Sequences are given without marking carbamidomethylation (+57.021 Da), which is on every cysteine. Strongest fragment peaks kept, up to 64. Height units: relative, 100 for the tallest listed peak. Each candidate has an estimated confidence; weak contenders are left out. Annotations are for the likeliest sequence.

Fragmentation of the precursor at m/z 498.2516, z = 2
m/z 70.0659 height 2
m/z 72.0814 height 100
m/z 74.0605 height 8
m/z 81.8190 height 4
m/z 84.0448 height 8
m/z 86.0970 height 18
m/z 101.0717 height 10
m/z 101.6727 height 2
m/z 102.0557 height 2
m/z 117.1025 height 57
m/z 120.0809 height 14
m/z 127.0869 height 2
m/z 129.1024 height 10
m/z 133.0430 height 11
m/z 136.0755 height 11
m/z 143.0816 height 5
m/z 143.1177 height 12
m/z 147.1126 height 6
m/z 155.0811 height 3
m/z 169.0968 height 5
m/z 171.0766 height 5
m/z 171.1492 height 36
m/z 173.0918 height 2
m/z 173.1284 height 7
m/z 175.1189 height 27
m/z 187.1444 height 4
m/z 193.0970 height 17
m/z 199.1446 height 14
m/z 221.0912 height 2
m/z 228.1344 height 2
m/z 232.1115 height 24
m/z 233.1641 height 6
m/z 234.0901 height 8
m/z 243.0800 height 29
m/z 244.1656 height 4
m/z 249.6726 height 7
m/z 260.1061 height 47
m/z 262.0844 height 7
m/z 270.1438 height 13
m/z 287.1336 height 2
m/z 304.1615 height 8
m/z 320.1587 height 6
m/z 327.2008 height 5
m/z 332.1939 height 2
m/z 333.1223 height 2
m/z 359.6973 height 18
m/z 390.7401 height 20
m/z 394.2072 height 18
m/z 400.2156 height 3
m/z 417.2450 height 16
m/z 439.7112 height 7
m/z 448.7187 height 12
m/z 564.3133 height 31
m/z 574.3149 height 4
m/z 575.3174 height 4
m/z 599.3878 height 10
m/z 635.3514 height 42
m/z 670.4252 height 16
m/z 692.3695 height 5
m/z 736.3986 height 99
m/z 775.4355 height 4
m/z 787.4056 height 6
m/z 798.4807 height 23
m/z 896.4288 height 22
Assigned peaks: 72.08 [imm(V)], 74.06 [imm(T)], 84.04 [imm(E-H2O)], 86.10 [imm(L/I)], 102.06 [imm(E)], 120.08 [imm(F)], 133.04 [imm(C(cam))], 155.08 [int(TA-H2O)], 173.09 [int(TA)], 175.12 [y1], 232.11 [a2], 234.09 [int(CT-CO)], 260.11 [b2], 262.08 [int(CT)], 287.13 [y2-NH3], 304.16 [y2], 320.16 [int(TAF)], 332.19 [int(AFI)], 333.12 [int(CTA)], 359.70 [y6-H2O++], 400.22 [y3-NH3], 417.25 [y3], 439.71 [y7-H2O++], 448.72 [y7++], 564.31 [y4], 635.35 [y5], 736.40 [y6], 896.43 [y7]
Top candidate: VCTAFIER
ID confidence: very high
Formula: C43H70N12O13S
Precursor mass error: -2.0 ppm
Backbone bonds with an ion: 7 of 7
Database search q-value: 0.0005
Source protein: Ubiquitin carboxyl-terminal hydrolase (PSYICH_LOCUS13794, A0A9P0GJK8)
Position in protein: 209-216
Taxon: Psylliodes chrysocephalus
Measured neutral mass: 994.489 Da
Residues the ladder does not order: none

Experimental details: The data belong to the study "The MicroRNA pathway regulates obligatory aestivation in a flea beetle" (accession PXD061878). Organism: Psylliodes chrysocephalus. Recorded for this sample: material: whole body, adult females (pool of 4). Digested with trypsin. The instrument in this experiment was Q Exactive; ions were fragmented by HCD.